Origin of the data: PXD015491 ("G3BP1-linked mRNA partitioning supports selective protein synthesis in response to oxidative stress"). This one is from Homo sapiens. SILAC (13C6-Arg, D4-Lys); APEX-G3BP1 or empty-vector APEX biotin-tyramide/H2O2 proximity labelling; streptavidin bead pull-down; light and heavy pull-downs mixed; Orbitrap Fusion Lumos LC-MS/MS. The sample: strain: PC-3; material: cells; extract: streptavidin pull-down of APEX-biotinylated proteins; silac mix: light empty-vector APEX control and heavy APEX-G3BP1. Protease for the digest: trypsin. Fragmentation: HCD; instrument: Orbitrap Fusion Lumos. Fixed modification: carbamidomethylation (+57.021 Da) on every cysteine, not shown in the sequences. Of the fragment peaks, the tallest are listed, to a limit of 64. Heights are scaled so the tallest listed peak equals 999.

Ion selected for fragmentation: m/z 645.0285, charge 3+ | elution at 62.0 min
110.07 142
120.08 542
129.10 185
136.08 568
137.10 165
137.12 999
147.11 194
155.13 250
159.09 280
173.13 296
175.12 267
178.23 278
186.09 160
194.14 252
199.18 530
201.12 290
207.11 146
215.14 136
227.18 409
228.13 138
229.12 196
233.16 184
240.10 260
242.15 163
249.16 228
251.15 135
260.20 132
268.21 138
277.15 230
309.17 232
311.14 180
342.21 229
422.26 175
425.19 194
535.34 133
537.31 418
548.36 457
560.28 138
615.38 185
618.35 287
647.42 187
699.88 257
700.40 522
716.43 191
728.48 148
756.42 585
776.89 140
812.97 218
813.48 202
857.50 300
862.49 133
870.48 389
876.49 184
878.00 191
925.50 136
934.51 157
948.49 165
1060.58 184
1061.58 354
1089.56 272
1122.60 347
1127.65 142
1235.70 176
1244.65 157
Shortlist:
* GK[Label:13C(6)15N(2)]DILYIGDHIFGDILK[Label:13C(6)15N(2)] (0.99)
Chemical formula: C78[13C]12H141N17[15N]4O25
Calculated monoisotopic mass: 1932.0691 Da
Mass error: -2.8 ppm
Explained intensity: 40%
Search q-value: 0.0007
Protein's organism: Homo sapiens
Precursor neutral mass: 1932.064 Da
Stretches of unproven order: G1-K2, G8-H10, F12-D14
Peak assignments:
155.13 y(1)
268.21 y(2)
700.40 y(6)
813.48 y(7)
1122.60 y(10)
1235.70 y(11)
618.35 y(11)(2+)
699.88 y(12)(2+)
756.42 y(13)(2+)
812.97 y(14)(2+)
870.48 y(15)(2+)
194.14 b(2)
309.17 b(3)
422.26 b(4)
535.34 b(5)
776.89 b(14)(2+)
137.12 y(1)-18
110.07 H immonium
120.08 F immonium
136.08 Y immonium